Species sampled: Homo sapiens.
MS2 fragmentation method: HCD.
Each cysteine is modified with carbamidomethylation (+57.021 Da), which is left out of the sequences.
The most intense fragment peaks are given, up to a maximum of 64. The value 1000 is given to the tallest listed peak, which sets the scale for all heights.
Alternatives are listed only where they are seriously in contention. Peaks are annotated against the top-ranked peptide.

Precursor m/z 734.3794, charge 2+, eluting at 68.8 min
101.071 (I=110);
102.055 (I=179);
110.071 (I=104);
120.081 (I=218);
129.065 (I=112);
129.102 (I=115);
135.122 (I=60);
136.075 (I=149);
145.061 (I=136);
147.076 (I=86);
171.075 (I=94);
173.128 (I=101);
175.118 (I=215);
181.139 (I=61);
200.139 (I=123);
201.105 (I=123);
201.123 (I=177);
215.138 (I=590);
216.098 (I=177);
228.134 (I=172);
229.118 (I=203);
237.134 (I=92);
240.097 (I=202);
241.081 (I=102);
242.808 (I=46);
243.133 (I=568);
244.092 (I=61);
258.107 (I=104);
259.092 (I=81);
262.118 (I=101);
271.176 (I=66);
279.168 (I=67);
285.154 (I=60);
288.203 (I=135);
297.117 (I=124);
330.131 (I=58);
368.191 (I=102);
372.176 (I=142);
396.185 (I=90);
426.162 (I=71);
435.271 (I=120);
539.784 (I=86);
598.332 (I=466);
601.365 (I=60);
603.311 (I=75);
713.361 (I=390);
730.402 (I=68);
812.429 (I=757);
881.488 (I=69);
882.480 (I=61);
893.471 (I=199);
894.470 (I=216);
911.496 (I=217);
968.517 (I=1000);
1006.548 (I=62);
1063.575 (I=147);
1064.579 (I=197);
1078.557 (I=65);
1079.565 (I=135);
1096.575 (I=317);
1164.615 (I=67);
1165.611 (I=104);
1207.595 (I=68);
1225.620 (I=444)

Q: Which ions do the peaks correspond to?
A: y1 +R 175.118; y2 +L 288.203; y3 +F 435.271; y4 +Y 598.332; y5 +D 713.361; y6 +V 812.429; y7 +V 911.496; y8 +G 968.517; y9 +Q 1096.575; y10 +E 1225.620; b2 +LE 243.133; b3 +E 372.176; y2-NH3 271.176; y7-NH3 894.470; y9-H2O 1078.557; y9-H2O²⁺ 539.784; a2 215.138; int(EQ-H2O) 240.097; int(EE-H2O) 241.081; int(EQ) 258.107; int(EE) 259.092; int(QGV) 285.154; int(DYF) 426.162; imm(Q) 101.071; imm(E) 102.055; imm(F) 120.081; imm(Y) 136.075

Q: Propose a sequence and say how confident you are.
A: LEEQGVVDYFLR (prob. 0.99)